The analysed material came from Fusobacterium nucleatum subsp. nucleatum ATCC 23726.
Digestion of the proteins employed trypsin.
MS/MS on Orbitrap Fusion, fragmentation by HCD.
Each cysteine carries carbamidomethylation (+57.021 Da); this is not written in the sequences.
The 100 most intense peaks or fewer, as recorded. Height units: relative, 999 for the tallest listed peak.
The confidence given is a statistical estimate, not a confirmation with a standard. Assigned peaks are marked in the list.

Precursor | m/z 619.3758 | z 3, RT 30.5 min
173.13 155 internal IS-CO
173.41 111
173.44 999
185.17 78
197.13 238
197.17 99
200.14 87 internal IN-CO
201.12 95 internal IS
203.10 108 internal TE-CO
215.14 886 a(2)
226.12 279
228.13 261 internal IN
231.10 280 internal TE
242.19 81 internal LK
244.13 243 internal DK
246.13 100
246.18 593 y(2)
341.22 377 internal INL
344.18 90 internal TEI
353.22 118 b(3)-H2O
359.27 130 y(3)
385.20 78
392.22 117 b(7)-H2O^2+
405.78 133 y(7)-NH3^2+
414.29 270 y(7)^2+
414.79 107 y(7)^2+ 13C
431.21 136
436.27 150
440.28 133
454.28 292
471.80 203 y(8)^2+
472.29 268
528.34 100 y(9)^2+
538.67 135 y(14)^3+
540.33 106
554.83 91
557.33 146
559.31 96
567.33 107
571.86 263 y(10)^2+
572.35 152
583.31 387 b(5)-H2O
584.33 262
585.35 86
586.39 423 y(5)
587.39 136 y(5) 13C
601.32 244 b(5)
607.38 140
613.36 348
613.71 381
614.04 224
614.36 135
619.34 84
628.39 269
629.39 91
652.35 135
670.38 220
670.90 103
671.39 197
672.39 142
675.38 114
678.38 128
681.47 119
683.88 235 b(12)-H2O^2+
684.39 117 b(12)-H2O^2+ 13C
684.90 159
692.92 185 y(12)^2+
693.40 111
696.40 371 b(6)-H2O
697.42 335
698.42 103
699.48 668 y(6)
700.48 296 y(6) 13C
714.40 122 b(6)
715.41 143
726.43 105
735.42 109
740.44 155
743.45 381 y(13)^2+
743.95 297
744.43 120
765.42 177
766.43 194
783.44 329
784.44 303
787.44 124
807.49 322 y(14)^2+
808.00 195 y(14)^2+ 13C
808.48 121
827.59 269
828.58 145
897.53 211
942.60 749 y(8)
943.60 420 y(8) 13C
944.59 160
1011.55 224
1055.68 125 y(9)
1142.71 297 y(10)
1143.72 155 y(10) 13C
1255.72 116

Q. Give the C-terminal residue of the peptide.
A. That is lysine (K).

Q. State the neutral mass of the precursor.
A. Neutral mass = 3 × (m/z − 1.00728) = 1855.106 Da.

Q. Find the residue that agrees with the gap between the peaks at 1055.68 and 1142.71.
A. A gap of 87.03 fits serine (S), residue mass 87.03.

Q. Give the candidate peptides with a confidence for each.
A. ELKTEISIDKINLLVK 99%